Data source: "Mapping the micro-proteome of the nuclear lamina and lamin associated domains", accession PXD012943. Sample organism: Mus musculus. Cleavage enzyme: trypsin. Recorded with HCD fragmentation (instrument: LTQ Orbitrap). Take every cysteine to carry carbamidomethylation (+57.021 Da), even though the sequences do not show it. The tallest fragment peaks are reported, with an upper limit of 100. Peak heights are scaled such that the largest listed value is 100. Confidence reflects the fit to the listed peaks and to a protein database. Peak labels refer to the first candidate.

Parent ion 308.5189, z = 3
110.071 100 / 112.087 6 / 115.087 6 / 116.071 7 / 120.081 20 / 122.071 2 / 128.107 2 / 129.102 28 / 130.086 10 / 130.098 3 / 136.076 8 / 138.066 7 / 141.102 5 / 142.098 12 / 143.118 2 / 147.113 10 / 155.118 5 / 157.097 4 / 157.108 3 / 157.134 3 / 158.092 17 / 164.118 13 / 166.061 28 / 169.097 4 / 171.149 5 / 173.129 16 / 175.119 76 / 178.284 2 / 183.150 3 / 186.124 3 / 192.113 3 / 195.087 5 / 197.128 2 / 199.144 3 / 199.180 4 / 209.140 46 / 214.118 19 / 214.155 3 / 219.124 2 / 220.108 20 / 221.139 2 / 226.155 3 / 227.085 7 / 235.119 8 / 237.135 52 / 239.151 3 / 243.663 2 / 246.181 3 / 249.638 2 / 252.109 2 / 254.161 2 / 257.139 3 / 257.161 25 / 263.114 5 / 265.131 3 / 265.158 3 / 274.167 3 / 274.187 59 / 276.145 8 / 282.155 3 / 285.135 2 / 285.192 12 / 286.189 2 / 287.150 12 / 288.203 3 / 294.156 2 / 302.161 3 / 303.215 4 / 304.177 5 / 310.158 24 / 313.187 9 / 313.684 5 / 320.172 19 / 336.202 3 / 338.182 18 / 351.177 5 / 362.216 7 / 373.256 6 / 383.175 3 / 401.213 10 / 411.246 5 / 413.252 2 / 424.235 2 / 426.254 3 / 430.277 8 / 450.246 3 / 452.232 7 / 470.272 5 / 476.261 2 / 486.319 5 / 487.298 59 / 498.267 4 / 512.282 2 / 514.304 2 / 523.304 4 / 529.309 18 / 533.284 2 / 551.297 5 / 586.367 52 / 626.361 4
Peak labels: 175.12 is y1 +R, 274.19 is y2 +V, 373.26 is y3 +V, 430.28 is y4 +G, 487.30 is y5 +G, 586.37 is y6 +V, 362.22 is y7²⁺ +H, 338.18 is b3 +TVH, 551.30 is b6 +VGG, 157.11 is y1-H2O, 158.09 is y1-NH3, 257.16 is y2-NH3, 413.25 is y4-NH3, 470.27 is y5-NH3, 320.17 is b3-H2O, 476.26 is b5-H2O, 533.28 is b6-H2O, 173.13 is a2, 129.10 is internal-VG-CO, 157.10 is internal-VG, 171.15 is internal-VV-CO, 199.14 is internal-VV, 209.14 is internal-VH-CO, 214.12 is internal-VGG, 237.14 is internal-VH, 294.16 is internal-HVG, 313.19 is internal-VGGV, 336.20 is internal-VHV, 351.18 is internal-HVGG, 110.07 is immonium H, 112.09 is immonium R-NH3
Putative IDs:
* TVHVGGVVR	0.99
Modified residues: none
Calculated mass: 922.5348 Da
Error: +0.0 ppm
Explained intensity: 63%
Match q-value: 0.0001
Source protein: Ribosome biogenesis protein BOP1 (Bop1, P97452)
Protein's organism: Mus musculus
Precursor neutral mass: 922.535 Da
Stretches of unproven order: T1-V2